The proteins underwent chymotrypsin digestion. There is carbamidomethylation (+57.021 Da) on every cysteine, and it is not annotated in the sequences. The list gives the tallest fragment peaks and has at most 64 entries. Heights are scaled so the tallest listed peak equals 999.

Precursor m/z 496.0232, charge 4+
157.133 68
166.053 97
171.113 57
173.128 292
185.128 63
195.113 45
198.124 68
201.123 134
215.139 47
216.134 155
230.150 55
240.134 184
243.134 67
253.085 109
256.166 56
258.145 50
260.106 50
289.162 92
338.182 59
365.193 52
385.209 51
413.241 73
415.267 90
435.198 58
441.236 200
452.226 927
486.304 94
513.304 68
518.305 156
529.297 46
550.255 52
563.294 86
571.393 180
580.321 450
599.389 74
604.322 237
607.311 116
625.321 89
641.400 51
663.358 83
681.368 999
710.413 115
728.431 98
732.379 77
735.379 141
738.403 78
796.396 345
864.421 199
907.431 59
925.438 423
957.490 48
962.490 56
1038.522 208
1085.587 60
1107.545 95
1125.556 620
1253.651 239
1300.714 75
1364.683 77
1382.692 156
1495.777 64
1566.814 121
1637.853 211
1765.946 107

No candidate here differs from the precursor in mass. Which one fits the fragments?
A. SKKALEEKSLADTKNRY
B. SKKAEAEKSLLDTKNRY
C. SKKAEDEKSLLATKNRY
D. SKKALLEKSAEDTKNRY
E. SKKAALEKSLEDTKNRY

Candidate E: SKKAALEKSLEDTKNRY.

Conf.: near certain
Fragment ions: 681.368 y5; 452.226 y3; 1125.556 y9; 580.321 y4; 925.438 y7; 796.396 y6; 173.128 SL-CO internal; 1253.651 y10; 1637.853 y14; 1038.522 y8; 240.134 EK-H2O internal; 571.393 a6; 1382.692 y11; 216.134 b2; 201.123 SL internal; 1566.814 y13; 1765.946 y15; 728.431 b7; 1107.545 y9-H2O; 486.304 b5; 415.267 b4; 563.294 y4-NH3; 663.358 y5-H2O; 1364.683 y11-H2O; 1300.714 b12; 599.389 b6; 198.124 b2-H2O; 157.133 AL-CO internal; 243.134 LE internal; 1495.777 y12; 185.128 AL internal; 338.182 y2; 907.431 y7-H2O; 435.198 y3-NH3; 256.166 AAL internal; 230.150 TK internal; 385.209 AALE internal; 258.145 EK internal; 215.139 LE-CO internal